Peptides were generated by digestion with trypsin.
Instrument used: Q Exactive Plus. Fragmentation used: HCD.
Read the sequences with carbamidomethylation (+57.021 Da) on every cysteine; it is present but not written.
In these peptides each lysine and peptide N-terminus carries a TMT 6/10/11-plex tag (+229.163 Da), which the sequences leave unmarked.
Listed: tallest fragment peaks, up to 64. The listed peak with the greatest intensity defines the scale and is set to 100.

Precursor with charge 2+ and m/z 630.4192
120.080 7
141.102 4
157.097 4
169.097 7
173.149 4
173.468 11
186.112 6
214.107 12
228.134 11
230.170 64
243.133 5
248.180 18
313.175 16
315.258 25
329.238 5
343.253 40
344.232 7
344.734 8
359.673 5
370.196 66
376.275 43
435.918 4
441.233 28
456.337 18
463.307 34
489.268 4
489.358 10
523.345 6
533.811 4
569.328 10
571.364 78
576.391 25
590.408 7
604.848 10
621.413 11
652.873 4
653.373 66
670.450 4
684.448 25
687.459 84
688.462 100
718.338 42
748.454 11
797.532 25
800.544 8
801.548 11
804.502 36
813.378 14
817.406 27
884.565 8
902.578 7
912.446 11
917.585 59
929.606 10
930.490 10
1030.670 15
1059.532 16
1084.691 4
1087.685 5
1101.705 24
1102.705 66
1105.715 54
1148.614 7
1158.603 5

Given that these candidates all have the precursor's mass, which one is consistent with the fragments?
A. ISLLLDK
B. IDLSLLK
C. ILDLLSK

C, sequence ILDLLSK.

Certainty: 95%
Assigned peaks: 376.275 (y1) | 463.307 (y2) | 576.391 (y3) | 804.502 (y5) | 917.585 (y6) | 343.253 (b1) | 456.337 (b2) | 571.364 (b3) | 684.448 (b4) | 797.532 (b5) | 884.565 (b6) | 315.258 (a1) | 621.413 (prec-H2O^2) | 230.170 (tag ion)